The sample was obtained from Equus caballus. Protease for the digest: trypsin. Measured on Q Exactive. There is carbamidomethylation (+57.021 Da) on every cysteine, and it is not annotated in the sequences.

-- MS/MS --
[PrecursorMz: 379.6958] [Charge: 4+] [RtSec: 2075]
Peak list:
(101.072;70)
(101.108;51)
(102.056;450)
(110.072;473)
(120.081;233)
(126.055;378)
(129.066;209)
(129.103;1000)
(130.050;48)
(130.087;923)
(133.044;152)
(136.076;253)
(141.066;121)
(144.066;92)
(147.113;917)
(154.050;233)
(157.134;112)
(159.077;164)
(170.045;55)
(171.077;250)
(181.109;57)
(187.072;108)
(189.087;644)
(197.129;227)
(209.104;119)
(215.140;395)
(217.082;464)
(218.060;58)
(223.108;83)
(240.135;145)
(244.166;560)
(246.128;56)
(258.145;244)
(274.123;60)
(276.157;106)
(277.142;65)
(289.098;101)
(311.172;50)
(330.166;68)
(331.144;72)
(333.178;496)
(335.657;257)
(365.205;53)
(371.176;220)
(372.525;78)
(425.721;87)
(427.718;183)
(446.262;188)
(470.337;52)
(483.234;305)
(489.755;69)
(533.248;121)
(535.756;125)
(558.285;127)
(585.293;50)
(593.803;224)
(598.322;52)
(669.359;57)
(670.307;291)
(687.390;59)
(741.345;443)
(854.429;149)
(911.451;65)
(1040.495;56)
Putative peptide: SEIAHRFNDLGEK
Chance of being right: 0.99
PTMs: none
Formula: C65H102N20O22
Mass error: +4.2 ppm
Matched intensity: 52%
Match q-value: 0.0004
Protein match: Albumin (ALB, P35747)
Location: 29-41
Organism: Equus caballus
Precursor neutral mass: 1514.754 Da
Stretches of unproven order: S1-E2, R6-D9
Assignments: 147.11 [y1], 276.16 [y2], 333.18 [y3], 446.26 [y4], 489.76 [y8^2], 558.29 [y9^2], 372.53 [y9^3], 593.80 [y10^2], 217.08 [b2], 330.17 [b3], 535.76 [b9^2], 129.10 [y1-H2O], 130.09 [y1-NH3], 258.15 [y2-H2O], 585.29 [y10-NH3^2], 189.09 [a2], 365.21 [int(AHR)], 533.25 [int(RFND)], 101.11 [imm K], 102.06 [imm E], 110.07 [imm H], 120.08 [imm F]